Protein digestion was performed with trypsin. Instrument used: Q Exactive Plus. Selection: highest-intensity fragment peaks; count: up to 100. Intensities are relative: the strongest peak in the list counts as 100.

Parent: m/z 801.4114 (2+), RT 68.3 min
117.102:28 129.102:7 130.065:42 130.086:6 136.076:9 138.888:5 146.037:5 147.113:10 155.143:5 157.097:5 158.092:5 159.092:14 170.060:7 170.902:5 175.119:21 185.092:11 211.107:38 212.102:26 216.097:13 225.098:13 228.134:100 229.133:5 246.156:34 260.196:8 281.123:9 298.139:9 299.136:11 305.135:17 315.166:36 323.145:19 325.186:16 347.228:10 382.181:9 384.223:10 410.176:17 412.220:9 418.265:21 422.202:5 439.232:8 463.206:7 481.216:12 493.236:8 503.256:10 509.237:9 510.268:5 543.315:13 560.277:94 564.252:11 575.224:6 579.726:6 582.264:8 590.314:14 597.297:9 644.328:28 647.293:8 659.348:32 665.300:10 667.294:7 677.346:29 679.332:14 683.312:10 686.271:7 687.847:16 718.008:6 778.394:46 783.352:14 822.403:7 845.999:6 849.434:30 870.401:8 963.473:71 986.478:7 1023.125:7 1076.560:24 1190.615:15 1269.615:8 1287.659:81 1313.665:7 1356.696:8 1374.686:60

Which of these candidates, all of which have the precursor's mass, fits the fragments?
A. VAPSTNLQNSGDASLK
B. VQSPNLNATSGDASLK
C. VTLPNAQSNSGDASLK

Choose B, VQSPNLNATSGDASLK. b and y ions that find a matching peak: 6 for A, 17 for B and 6 for C.

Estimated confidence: confident, 99%
What each peak is:
- b2, 228.134
- y13, 1287.659
- y10, 963.473
- y14, 1374.686
- y8, 778.394
- b2-NH3, 211.107
- b3, 315.166
- y9, 849.434
- y7, 677.346
- y13++, 644.328
- PN internal, 212.102
- y11, 1076.560
- y4, 418.265
- PNL internal, 325.186
- y14++, 687.847
- y6, 590.314
- y14-NH3++, 679.332
- QS internal, 216.097
- SPN internal, 299.136
- SP internal, 185.092
- y1, 147.113
- a4, 384.223
- y3, 347.228
- SPN-H2O internal, 281.123
- b5-NH3, 509.237
- b4, 412.220
- b3-NH3, 298.139
- y2, 260.196
- PNLN internal, 439.232
- y1-H2O, 129.102
- y1-NH3, 130.086
- PNLNA internal, 510.268
- SP-CO internal, 157.097